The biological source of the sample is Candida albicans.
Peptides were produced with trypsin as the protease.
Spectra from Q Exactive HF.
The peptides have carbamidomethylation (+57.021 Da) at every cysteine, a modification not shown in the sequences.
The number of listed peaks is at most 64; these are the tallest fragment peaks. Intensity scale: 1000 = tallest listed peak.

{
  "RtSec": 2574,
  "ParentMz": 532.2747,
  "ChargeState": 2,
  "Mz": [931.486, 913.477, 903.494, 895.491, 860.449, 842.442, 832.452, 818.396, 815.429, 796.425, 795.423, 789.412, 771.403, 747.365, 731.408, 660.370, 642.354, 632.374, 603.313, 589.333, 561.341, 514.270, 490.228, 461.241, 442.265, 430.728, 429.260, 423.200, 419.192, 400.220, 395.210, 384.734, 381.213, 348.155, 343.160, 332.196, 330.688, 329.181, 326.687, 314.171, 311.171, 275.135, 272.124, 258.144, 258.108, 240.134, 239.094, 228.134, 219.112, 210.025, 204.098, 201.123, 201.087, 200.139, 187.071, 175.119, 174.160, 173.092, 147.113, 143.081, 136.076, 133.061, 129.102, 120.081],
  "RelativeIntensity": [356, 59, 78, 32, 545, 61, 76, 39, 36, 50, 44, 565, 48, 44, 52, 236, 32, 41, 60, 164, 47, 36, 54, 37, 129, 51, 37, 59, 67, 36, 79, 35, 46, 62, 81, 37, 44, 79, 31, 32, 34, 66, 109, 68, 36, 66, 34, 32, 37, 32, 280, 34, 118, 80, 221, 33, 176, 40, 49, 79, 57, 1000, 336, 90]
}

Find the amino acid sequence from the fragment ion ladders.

Since the precursor at m/z 532.2747 has charge 2+, its neutral mass is 1062.535 Da.

y fragments, read from the C-terminus, starting with one water and one proton (19.018):
y1 133.061: +114.043 = N
y2 204.098: +71.037 = A
y3 275.135: +71.037 = A
Whole peptide (MH+) minus the last y ion: 788.41 = a gap (residues unknown)

The b-ion series, read from the N-terminus, with a start of 1.007 (one proton):
b2 258.144: +257.137 = perhaps E + K, or R + T (order unknown)
b3 329.181: +71.037 = A
b4 442.265: +113.084 = L/I
b5 589.333: +147.068 = F
b6 660.370: +71.037 = A
b7 789.412: +129.042 = E
b8 860.449: +71.037 = A
b9 931.486: +71.037 = A
Mass difference, last b ion to MH+ minus H2O: 114.05 = N

Reading, N- to C-terminus: <gap 257.137>ALFAEAAN (unresolved stretches are given as masses). Leu and Ile weigh the same, so both are written L.

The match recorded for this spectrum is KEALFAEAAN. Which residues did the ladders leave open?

The gap of 257.137 is KE, calculated 257.138.
Total: 1062.535 Da calculated, 1062.535 Da from the precursor.

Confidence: near certain
Peak annotations: 133.061 [y(1)], 204.098 [y(2)], 275.135 [y(3)], 258.144 [b(2)], 329.181 [b(3)], 442.265 [b(4)], 589.333 [b(5)], 660.370 [b(6)], 330.688 [b(6)++], 789.412 [b(7)], 395.210 [b(7)++], 860.449 [b(8)], 430.728 [b(8)++], 931.486 [b(9)], 187.071 [y(2)-NH3], 258.108 [y(3)-NH3], 240.134 [b(2)-H2O], 311.171 [b(3)-H2O], 642.354 [b(6)-H2O], 771.403 [b(7)-H2O], 842.442 [b(8)-H2O], 913.477 [b(9)-H2O], 561.341 [a(5)], 632.374 [a(6)], 832.452 [a(8)], 903.494 [a(9)], 143.081 [internal AA], 173.092 [internal EA-CO], 201.087 [internal EA], 219.112 [internal FA], 272.124 [internal AEA], 314.171 [internal EAL], 332.196 [internal ALF], 343.160 [internal AEAA], 348.155 [internal FAE], 419.192 [internal FAEA], 461.241 [internal EALF], 120.081 [imm. F]